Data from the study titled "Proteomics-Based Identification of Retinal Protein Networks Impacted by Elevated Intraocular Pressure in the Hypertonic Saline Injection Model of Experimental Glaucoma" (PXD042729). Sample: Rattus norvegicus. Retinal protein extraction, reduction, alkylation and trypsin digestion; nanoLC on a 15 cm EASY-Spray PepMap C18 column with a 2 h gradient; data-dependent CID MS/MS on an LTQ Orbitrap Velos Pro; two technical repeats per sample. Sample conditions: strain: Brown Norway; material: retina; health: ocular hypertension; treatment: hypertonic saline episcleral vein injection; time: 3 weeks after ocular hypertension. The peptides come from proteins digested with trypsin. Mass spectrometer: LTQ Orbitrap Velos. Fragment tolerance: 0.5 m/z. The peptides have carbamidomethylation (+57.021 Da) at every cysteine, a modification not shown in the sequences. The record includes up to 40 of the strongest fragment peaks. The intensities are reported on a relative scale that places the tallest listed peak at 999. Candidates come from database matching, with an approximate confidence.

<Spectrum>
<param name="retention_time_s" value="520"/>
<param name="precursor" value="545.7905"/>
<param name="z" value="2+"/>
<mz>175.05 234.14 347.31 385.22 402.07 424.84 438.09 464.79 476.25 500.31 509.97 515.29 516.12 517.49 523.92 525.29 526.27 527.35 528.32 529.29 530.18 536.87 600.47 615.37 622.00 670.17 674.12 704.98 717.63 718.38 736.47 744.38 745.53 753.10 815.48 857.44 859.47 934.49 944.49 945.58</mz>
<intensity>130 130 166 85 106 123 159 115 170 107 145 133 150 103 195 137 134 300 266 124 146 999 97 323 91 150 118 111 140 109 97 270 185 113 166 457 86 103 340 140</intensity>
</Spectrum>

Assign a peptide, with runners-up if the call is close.
RTVEEELSK
Estimated probability: 95%

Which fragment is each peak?
m/z 234.14: y2
m/z 347.31: y3
m/z 476.25: y4
m/z 536.87: p-H2O++
m/z 615.37: b5
m/z 744.38: b6
m/z 815.48: y7-H2O
m/z 857.44: b7
m/z 934.49: y8
m/z 944.49: b8
m/z 945.58: b8 isotope

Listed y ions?
y2, y3, y4 and y8.

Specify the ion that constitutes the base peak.
m/z 536.87 represents p-H2O++, namely the whole peptide after loss of water.